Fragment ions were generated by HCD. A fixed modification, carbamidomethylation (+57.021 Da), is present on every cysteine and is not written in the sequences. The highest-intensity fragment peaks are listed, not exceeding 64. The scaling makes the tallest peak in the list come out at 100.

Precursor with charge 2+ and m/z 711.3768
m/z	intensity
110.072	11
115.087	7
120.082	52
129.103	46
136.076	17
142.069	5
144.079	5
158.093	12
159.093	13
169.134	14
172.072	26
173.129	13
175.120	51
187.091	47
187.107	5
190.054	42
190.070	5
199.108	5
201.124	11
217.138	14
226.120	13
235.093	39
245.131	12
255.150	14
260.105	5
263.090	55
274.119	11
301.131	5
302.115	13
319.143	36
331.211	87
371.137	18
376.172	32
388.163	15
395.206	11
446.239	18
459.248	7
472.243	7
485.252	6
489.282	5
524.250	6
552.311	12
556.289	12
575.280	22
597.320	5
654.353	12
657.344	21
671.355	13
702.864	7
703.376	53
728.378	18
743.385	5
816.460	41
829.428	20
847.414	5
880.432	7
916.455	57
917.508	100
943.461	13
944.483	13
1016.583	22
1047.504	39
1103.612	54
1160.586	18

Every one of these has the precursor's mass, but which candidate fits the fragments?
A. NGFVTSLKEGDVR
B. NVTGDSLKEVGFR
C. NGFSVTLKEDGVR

Pick C, NGFSVTLKEDGVR. Matched b and y ions stand at 10 for A, 3 for B and 13 for C.

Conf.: very strong, 99%
Interpreted peaks: y1 +R (175.120), y3 +GV (331.211), y4 +D (446.239), y5 +E (575.280), y6 +K (703.376), y7 +L (816.460), y8 +T (917.508), y9 +V (1016.583), y10 +S (1103.612), y10++ (552.311), y12++ +GF (654.353), b2 +NG (172.072), b3 +F (319.143), y1-NH3 (158.093), b3-H2O (301.131), b3-NH3 (302.115), b4-H2O (388.163), a2 (144.079), p-NH3++ (702.864), internal-VT-CO (173.129), internal-SV (187.107), internal-VT (201.124), F immonium (120.082)